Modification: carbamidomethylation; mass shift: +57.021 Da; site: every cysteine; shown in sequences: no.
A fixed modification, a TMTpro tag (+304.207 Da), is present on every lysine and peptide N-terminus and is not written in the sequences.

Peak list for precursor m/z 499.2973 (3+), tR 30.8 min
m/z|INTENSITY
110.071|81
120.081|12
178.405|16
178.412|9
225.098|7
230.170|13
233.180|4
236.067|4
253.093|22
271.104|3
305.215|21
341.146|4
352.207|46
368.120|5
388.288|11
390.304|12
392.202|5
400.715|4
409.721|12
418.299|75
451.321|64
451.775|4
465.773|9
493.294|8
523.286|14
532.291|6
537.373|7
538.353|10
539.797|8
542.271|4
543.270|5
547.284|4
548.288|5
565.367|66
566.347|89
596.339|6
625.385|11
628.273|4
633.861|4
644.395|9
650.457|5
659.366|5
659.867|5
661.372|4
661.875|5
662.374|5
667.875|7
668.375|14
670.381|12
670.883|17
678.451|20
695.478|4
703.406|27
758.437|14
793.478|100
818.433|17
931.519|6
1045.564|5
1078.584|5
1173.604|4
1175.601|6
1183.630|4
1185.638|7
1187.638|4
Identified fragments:
imm H	110.07
imm F	120.08
int. DH-CO	225.10
int. DH	253.09
cleaved tag	305.22
y3(2+)	352.21
int. DHD	368.12
a1	390.30
y4-H2O(2+)	400.72
y4(2+)	409.72
b1	418.30
y1	451.32
b5(2+)	465.77
prec-H2O(3+)	493.29
b6(2+)	523.29
a2	537.37
y6(2+)	539.80
b2	565.37
y2	566.35
a3	650.46
b3	678.45
y3	703.41
b4	793.48
y4	818.43
y5	931.52
b6	1045.56
y6	1078.58
Top candidate: LFLDHDK (0.99)
Mods: only the fixed ones
Elemental formula: C57[13C]14H112N12[15N]4O18
Error: +0.6 ppm
Bonds covered: 6 of 6
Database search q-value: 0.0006
Precursor neutral mass: 1494.870 Da
Residues the ladder does not order: none

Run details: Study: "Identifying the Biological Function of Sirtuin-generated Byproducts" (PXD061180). Species of origin: Homo sapiens. Sample details: strain: HCT116; material: cell lysate; extract: soluble fraction after 48-58 °C heat gradient; multiplexed treatments: water control, O-acetyl-ADP-ribose, ADP-ribose, nicotinamide, NAD, AMP (1 mM each). Proteins were cut into peptides with trypsin. The instrument in this experiment was Orbitrap Fusion Lumos; ions were fragmented by HCD.